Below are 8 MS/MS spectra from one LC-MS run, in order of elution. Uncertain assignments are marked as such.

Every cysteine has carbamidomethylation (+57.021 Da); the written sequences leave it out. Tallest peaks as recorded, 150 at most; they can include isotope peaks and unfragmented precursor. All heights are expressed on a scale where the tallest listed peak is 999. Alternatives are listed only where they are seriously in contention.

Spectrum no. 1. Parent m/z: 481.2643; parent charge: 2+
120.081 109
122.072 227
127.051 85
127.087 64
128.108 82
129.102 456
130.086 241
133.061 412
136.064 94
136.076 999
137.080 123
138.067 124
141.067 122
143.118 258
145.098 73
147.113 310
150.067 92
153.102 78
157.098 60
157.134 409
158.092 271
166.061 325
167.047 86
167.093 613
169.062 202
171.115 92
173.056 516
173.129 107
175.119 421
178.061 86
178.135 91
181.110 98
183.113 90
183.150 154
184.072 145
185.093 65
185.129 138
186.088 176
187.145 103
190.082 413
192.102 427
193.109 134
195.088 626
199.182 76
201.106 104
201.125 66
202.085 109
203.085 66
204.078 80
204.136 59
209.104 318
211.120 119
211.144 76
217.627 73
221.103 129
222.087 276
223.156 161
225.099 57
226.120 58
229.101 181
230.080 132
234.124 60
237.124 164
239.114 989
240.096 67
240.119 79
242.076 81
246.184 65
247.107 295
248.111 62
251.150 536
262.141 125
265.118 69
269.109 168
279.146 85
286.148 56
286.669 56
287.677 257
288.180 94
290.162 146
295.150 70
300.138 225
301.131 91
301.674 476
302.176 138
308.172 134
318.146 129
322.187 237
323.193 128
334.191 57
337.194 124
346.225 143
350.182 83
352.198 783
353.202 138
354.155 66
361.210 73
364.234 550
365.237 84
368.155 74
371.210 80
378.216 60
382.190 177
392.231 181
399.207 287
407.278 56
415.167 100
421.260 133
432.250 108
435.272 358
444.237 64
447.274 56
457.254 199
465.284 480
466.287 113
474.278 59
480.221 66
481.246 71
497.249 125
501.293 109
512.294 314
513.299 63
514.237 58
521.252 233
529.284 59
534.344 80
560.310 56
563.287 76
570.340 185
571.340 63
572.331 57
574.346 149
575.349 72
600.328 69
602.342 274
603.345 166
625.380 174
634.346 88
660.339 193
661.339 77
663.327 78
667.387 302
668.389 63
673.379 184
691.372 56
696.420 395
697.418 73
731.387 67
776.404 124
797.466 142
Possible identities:
  THLLHAVGN	near certain
Peak annotations: y1 = 133.061, y2 = 190.082, y5 = 497.249, b2 = 239.114, b3 = 352.198, b4 = 465.284, b5 = 602.342, b5²⁺ = 301.674, b6 = 673.379, b6²⁺ = 337.194, y2-NH3 = 173.056, b2-H2O = 221.103, b3-H2O = 334.191, b4-H2O = 447.274, a2 = 211.120, a5 = 574.346, int(HAV) = 308.172, int(LHA) = 322.187, int(HLL) = 364.234, int(LHAV) = 421.260, int(LLHA) = 435.272, int(HLLH) = 501.293, b2 iso1 = 240.119, b5²⁺ iso1 = 302.176, b3 iso1 = 353.202, int(HLL) iso1 = 365.237, b4 iso1 = 466.287, a5 iso1 = 575.349, b5 iso1 = 603.345

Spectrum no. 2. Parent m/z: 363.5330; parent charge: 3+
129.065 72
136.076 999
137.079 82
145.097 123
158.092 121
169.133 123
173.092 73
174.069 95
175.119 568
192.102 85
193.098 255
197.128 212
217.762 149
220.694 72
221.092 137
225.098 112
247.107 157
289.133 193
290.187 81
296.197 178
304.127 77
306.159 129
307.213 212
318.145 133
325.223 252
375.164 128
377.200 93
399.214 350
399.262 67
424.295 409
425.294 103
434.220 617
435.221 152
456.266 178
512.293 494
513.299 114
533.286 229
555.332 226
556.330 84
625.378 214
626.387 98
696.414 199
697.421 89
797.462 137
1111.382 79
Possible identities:
  AGYTAIISHR	near certain
Peak annotations: y1 = 175.119, y3 = 399.214, y4 = 512.293, y5 = 625.378, y6 = 696.414, y7 = 797.462, b2 = 129.065, y1-NH3 = 158.092, b4-H2O = 375.164, int(TA-CO) = 145.097, int(TA) = 173.092, int(GY-CO) = 193.098, int(GY) = 221.092, int(SH) = 225.098, int(TAII) = 399.262, immonium Y = 136.076, immonium Y iso1 = 137.079, y4 iso1 = 513.299, y6 iso1 = 697.421

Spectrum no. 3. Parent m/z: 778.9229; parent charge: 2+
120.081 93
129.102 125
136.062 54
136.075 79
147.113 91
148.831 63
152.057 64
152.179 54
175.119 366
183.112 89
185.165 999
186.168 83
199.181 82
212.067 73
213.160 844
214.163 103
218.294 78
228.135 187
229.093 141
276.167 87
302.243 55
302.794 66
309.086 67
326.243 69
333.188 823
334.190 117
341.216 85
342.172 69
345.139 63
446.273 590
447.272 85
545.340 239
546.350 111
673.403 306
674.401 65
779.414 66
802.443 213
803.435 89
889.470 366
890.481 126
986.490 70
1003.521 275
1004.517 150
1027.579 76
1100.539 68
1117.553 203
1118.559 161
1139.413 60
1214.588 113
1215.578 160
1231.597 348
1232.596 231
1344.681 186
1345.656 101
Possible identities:
  VLLNNNSEQVIGTR	near certain
Peak annotations: y1 = 175.119, y2 = 276.167, y3 = 333.188, y4 = 446.273, y5 = 545.340, y6 = 673.403, y7 = 802.443, y8 = 889.470, y9 = 1003.521, y10 = 1117.553, y11 = 1231.597, y12 = 1344.681, b2 = 213.160, b3 = 326.243, y9-NH3 = 986.490, y10-NH3 = 1100.539, y11-NH3 = 1214.588, a2 = 185.165, int(LN) = 228.135, int(NN) = 229.093, int(LLN) = 341.216, int(SEQ) = 345.139, a2 iso1 = 186.168, b2 iso1 = 214.163, y3 iso1 = 334.190, y4 iso1 = 447.272, y6 iso1 = 674.401, y8 iso1 = 890.481, y9 iso1 = 1004.517, y10 iso1 = 1118.559, y11 iso1 = 1232.596

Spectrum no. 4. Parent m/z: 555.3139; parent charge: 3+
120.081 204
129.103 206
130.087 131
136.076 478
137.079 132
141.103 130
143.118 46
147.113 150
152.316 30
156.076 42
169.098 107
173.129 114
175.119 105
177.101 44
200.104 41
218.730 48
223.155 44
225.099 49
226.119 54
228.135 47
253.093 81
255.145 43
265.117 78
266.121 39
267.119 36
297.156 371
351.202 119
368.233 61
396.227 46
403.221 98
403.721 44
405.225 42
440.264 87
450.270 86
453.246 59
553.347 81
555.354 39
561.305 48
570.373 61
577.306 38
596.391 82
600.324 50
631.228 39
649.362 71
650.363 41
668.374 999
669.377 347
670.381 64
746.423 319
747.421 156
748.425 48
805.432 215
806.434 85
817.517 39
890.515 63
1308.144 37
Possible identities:
  (+26)-RGTVIDHIPAQVGFK	likely
Peak annotations: y1 = 147.113, y3 = 351.202, y4 = 450.270, y6 = 649.362, y7 = 746.423, b4 = 440.264, b5 = 553.347, b6 = 668.374, b7 = 805.432, b7²⁺ = 403.221, y1-H2O = 129.103, y1-NH3 = 130.087, y5-NH3 = 561.305, int(PA-CO) = 141.103, int(PA) = 169.098, int(AQ) = 200.104, int(DH-CO) = 225.099, int(QV) = 228.135, int(DH) = 253.093, int(PAQ) = 297.156, int(PAQV) = 396.227, int(PAQVG) = 453.246, immonium F = 120.081, b7²⁺ iso1 = 403.721, y6 iso1 = 650.363, b6 iso1 = 669.377, b6 iso2 = 670.381, y7 iso1 = 747.421, y7 iso2 = 748.425, b7 iso1 = 806.434

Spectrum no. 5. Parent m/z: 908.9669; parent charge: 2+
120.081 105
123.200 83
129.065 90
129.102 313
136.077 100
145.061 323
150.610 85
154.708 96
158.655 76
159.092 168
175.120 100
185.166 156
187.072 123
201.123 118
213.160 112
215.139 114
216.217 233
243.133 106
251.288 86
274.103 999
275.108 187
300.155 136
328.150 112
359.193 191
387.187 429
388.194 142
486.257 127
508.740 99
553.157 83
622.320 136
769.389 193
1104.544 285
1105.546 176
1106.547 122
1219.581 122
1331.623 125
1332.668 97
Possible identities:
  SGEIVLNPTHFLCTTK	very likely
Peak annotations: y5 = 622.320, y6 = 769.389, y9 = 1104.544, b2 = 145.061, b3 = 274.103, b4 = 387.187, b5 = 486.257, y1-H2O = 129.102, a4 = 359.193, int(IV-CO) = 185.166, int(GE) = 187.072, int(IV) = 213.160, int(EI-CO) = 215.139, int(EI) = 243.133, int(GEI) = 300.155, immonium F = 120.081, b3 iso1 = 275.108, b4 iso1 = 388.194, y9 iso1 = 1105.546, y9 iso2 = 1106.547

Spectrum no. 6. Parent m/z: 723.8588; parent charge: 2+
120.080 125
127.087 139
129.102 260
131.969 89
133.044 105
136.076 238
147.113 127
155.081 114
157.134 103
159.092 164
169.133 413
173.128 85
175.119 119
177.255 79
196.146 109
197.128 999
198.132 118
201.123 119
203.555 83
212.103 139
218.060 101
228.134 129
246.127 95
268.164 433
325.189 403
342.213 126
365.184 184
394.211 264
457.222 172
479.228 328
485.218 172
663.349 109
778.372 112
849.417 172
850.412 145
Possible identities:
  (+26)-LGAGCLADAINSMK	very likely
Peak annotations: y1 = 147.113, y3 = 365.184, y4 = 479.228, y6 = 663.349, y7 = 778.372, y8 = 849.417, b2 = 197.128, b3 = 268.164, b4 = 325.189, b5 = 485.218, y1-H2O = 129.102, a2 = 169.133, a5 = 457.222, int(GC) = 218.060, int(IN) = 228.134, immonium C(cam) = 133.044, b2 iso1 = 198.132

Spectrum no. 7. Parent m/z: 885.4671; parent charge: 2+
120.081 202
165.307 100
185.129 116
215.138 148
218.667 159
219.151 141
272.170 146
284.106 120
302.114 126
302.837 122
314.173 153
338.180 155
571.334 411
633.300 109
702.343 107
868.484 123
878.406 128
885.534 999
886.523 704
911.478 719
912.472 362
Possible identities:
  MSTLAELIPGADLWPR	likely
Peak annotations: y2 = 272.170, y4 = 571.334, y8 = 911.478, b6 = 633.300, b3-H2O = 302.114, int(LA) = 185.129, int(TL) = 215.138, int(LAE) = 314.173

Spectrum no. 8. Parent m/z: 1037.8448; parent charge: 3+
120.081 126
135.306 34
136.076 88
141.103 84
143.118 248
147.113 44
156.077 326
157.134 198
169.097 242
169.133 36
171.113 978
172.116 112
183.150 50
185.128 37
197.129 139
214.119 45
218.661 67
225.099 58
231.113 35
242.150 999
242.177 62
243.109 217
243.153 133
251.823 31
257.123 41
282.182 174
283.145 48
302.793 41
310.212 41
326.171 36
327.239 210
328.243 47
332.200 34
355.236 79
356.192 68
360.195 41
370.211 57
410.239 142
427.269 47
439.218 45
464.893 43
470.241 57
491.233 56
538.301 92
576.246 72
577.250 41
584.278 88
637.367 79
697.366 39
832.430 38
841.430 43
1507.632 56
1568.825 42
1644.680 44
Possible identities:
  VAAIPALQQVSEFIHFACTSEDINNLSH	very likely
Peak annotations: y1 = 156.077, y2 = 243.109, y3 = 356.192, y4 = 470.241, y5 = 584.278, y6 = 697.366, y13 = 1507.632, b2 = 171.113, b3 = 242.150, b4 = 355.236, y2-H2O = 225.099, a2 = 143.118, a4 = 327.239, int(PA-CO) = 141.103, int(AI-CO) = 157.134, int(PA) = 169.097, int(AI) = 185.128, int(QQ) = 257.123, int(AIP) = 282.182, int(LQQ) = 370.211, int(PALQ) = 410.239, int(PALQQ) = 538.301, int(PALQQV) = 637.367, immonium F = 120.081, b2 iso1 = 172.116, b3 iso1 = 243.153, a4 iso1 = 328.243

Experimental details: The study's record names Candida albicans and Proteus mirabilis HI4320. Sample conditions: strain: HI4320; medium: KBM cell culture medium; treatment: none (unconditioned medium); time: 5 h. Protein digestion was performed with trypsin. Measurements were performed with Q Exactive HF as the instrument.